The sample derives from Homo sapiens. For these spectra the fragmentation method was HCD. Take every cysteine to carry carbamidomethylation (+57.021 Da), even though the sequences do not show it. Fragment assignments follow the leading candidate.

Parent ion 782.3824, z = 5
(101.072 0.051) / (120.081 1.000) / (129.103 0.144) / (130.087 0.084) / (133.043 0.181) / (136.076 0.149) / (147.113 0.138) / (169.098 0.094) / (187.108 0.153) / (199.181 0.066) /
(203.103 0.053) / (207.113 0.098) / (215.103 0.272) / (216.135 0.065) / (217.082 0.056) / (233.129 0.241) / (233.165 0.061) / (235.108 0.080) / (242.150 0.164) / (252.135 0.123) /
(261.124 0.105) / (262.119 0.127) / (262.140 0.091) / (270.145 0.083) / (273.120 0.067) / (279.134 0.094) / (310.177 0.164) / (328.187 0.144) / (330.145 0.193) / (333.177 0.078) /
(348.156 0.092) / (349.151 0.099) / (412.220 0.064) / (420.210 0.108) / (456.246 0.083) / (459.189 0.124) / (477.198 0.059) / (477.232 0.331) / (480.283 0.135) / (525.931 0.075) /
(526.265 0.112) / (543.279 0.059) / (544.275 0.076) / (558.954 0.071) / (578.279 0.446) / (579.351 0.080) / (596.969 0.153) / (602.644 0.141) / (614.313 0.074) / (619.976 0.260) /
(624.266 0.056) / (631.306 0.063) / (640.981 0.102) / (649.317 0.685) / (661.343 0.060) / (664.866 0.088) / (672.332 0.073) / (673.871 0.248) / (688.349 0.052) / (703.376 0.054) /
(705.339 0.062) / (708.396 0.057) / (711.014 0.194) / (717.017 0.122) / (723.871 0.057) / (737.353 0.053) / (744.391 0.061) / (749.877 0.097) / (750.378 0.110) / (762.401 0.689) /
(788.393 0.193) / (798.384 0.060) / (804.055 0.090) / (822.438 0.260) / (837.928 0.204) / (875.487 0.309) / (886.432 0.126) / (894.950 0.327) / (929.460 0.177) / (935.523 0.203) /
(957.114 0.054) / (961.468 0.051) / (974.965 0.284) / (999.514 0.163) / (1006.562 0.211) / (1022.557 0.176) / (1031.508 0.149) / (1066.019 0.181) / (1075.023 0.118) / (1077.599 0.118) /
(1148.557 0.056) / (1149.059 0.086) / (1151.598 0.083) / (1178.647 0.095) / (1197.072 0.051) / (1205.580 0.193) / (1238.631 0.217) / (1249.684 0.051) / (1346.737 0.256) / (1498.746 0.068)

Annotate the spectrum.
120.081 → imm(F)
129.103 → y(1)-H2O
130.087 → y(1)-NH3
133.043 → imm(C(cam))
136.076 → imm(Y)
147.113 → y(1)
203.103 → b(2)
207.113 → internal-SF-CO
216.135 → internal-SK
217.082 → internal-SE
233.129 → internal-PY-CO
235.108 → internal-SF
261.124 → internal-PY
262.119 → internal-FN
262.140 → y(2)
330.145 → internal-PYS-H2O
333.177 → y(3)
348.156 → internal-PYS
349.151 → internal-SFN
420.210 → y(4)
477.198 → internal-PYSE
477.232 → y(5)
525.931 → b(15) 3+
526.265 → b(15) 3+ M+1
558.954 → b(16) 3+
578.279 → y(6)
596.969 → b(17) 3+
624.266 → internal-PYSEF
631.306 → y(7)-H2O
649.317 → y(7)
688.349 → b(13) 2+
717.017 → b(20) 3+
723.871 → b(14) 2+
737.353 → internal-PYSEFI
744.391 → y(8)-H2O
749.877 → y(14) 2+
750.378 → y(14) 2+ M+1
762.401 → y(8)
788.393 → b(15) 2+
798.384 → y(15)-NH3 2+
804.055 → b(22) 3+
837.928 → b(16) 2+
875.487 → y(9)
886.432 → b(17)-NH3 2+
894.950 → b(17) 2+
974.965 → b(18) 2+
1022.557 → y(10)
1031.508 → b(19) 2+
1066.019 → b(20)-H2O 2+
1075.023 → b(20) 2+
1148.557 → b(21) 2+
1149.059 → b(21) 2+ M+1
1151.598 → y(11)
1197.072 → b(22)-NH3 2+
1205.580 → b(22) 2+
1238.631 → y(12)
1498.746 → y(14)

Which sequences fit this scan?
TTSKPSHLVDAHTAEVNCLSFNPYSEFILATGSADK [very high, 99%]
Likely also present: DVLQSASGQLPATAALNEVGIYK/3 at m/z 782.42, with b(2) 215.103, y(2) 310.177, b(3) 328.187, b(4) 456.246, y(4) 480.283, b(5) 543.279, y(5) 579.351, b(6) 614.313, y(6) 708.396, y(7) 822.438, y(8) 935.523, b(10) 999.514, y(9) 1006.562, y(10) 1077.599, y(11) 1178.647, y(12) 1249.684, y(13) 1346.737